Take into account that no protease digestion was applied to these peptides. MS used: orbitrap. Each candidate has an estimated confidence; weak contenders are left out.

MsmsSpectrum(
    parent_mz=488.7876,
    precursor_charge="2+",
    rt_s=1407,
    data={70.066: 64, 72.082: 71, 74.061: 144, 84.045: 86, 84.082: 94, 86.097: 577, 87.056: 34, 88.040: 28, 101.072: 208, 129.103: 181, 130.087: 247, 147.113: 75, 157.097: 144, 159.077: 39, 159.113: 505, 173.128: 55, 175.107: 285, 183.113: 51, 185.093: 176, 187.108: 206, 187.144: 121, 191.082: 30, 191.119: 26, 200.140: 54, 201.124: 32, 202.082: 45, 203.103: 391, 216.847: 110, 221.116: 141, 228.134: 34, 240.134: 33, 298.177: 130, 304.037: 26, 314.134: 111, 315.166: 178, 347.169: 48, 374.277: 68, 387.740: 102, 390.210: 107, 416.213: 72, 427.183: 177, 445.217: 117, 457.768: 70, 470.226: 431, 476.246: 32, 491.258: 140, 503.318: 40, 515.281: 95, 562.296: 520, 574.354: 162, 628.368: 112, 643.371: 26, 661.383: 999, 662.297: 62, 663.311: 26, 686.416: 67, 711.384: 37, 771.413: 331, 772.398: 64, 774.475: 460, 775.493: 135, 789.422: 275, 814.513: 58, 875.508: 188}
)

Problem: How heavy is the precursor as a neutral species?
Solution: M = (m/z − 1.00728) × 2 = 975.561 Da.

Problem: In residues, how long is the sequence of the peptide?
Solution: 9 residues in total.

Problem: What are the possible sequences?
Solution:
* TTISAEKVK [near certain, 99%]

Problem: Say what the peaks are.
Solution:
y6	661.383
imm(L/I)	86.097
y7	774.475
b2	203.103
a2	175.107
y1-17	130.087
y8	875.508
y1-18	129.103
b2-18	185.093
y5	574.354
a1	74.061
b3-18	298.177
y7^2	387.740
imm(K-17)	84.082
imm(E-18)	84.045
y1	147.113
int SAEK	416.213
imm(V)	72.082
y3	374.277
int IS-28	173.128
int IS-18	183.113
y4	503.318
int SA	159.077
int IS	201.124
y6-18	643.371
Probable second peptide in the scan: SVQVATSQR (2+, m/z 488.27): b2 187.108, b3 315.166, y3 390.210, y4 491.258, y5 562.296, y7 789.422